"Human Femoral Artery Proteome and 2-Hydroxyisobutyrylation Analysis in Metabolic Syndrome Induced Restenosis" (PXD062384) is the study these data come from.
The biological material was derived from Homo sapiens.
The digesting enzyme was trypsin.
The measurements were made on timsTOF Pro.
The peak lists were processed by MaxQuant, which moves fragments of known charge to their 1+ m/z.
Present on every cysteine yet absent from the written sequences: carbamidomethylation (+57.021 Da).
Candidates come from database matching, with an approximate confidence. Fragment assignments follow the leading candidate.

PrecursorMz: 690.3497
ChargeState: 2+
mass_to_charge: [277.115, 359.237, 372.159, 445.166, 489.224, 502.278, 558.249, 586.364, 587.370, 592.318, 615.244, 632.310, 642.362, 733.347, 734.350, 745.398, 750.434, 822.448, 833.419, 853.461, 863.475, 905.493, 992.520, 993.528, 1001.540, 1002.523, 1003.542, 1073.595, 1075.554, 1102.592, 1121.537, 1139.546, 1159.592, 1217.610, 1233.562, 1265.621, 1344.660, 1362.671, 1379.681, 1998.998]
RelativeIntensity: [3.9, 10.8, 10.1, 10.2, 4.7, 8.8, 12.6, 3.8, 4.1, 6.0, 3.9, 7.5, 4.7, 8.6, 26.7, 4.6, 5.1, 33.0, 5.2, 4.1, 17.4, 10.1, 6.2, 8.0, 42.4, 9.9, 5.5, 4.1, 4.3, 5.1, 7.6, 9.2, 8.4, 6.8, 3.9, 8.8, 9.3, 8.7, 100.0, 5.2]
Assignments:
822.448	y7+
445.166	b3+
558.249	b4+
1379.681	precursor+
Peptide call: FCHLPIPQPDR
Match confidence: 0.60